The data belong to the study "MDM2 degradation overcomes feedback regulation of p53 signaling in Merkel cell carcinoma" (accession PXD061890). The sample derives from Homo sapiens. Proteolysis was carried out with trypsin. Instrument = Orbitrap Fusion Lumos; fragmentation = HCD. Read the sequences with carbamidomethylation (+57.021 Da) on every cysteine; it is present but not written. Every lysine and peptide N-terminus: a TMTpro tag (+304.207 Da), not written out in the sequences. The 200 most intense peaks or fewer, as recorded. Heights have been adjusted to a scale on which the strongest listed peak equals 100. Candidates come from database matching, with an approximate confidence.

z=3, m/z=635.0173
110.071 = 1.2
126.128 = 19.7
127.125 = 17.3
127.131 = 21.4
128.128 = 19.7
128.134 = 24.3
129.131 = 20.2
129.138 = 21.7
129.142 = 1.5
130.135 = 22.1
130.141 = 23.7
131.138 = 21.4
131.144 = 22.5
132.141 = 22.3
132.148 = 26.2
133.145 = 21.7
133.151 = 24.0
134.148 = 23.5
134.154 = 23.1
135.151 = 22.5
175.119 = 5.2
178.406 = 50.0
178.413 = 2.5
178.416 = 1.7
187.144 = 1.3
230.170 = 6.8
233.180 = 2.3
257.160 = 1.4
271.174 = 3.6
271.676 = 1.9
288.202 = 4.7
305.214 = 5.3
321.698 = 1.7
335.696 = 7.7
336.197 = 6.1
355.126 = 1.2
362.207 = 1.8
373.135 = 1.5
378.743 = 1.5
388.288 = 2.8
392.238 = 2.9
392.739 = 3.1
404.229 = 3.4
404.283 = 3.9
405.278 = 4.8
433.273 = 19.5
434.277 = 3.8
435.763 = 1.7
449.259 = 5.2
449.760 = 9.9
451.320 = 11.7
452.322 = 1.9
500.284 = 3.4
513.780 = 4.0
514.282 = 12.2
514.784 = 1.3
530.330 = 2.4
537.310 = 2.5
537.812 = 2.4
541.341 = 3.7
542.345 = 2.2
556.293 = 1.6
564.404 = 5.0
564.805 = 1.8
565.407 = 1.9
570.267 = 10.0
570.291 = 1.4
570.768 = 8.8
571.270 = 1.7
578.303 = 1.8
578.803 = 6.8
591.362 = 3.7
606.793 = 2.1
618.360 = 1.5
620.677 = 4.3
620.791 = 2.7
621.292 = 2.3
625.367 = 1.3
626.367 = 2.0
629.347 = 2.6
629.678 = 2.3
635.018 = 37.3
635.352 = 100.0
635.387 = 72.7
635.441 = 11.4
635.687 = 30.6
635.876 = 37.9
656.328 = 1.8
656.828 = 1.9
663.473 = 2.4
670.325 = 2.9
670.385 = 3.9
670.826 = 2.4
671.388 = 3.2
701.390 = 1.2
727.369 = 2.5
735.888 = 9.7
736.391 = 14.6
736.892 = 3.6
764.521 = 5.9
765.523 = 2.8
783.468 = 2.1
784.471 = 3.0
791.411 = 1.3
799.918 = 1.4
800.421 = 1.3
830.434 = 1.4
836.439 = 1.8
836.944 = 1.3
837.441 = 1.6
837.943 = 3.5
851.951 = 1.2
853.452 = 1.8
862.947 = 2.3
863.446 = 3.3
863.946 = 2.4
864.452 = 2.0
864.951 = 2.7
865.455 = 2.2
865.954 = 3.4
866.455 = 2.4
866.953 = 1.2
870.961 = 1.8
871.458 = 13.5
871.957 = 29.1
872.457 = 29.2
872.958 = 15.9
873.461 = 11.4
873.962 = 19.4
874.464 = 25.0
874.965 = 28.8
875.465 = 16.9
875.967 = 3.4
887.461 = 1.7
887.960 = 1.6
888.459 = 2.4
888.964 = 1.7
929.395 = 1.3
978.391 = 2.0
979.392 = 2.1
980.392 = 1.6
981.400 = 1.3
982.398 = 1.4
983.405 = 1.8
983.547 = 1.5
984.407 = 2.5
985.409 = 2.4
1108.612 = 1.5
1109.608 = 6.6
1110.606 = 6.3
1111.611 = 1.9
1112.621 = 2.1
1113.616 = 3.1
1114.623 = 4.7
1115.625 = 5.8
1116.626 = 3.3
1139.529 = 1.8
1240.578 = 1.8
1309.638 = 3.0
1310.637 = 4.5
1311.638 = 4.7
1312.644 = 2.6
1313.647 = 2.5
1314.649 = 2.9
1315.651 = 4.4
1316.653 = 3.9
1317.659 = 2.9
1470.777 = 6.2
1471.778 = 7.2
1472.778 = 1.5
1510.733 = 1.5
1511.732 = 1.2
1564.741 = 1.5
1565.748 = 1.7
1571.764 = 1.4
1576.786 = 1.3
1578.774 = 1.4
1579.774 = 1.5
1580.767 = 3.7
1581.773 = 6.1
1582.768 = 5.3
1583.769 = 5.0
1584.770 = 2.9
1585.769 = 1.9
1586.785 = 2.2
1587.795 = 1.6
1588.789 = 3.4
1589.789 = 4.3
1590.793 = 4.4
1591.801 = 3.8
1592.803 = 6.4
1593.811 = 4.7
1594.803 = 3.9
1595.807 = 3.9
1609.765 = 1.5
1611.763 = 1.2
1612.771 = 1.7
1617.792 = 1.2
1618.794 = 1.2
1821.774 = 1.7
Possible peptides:
- QPGNETADTVLK with a sodium ion in place of a proton (+21.982 Da) (unlocalised), 90%
From protein: Prefoldin subunit 3 (VBP1, P61758)
Organism: Homo sapiens
Assigned peaks:
- y1, 451.320
- y2, 564.404
- y3, 663.473
- y4, 764.521
- y7²⁺, 537.310
- y11, 1470.777
- y11²⁺, 735.888
- b1, 433.273
- b2, 530.330
- b4, 701.390
- b5, 830.434
- b8, 1139.529
- b9, 1240.578
- a1, 405.278
- p-NH3³⁺, 629.347
- p³⁺, 635.018
- intact tag, 305.214
- reporter, 126.128
- reporter, 127.125
- reporter, 127.131
- reporter, 128.128
- reporter, 128.134
- reporter, 129.131
- reporter, 129.138
- reporter, 129.142
- reporter, 130.135
- reporter, 130.141
- reporter, 131.138
- reporter, 131.144
- reporter, 132.141
- reporter, 132.148
- reporter, 133.145
- reporter, 133.151
- reporter, 134.148
- reporter, 134.154
- reporter, 135.151
- b1 isotope, 434.277
- y1 isotope, 452.322
- y7²⁺ isotope, 537.812
- y2 isotope, 565.407
- p-NH3³⁺ isotope, 629.678
- y11²⁺ isotope, 736.391
- y11²⁺ 2nd isotope, 736.892
- y4 isotope, 765.523
- y11 isotope, 1471.778
- y11 2nd isotope, 1472.778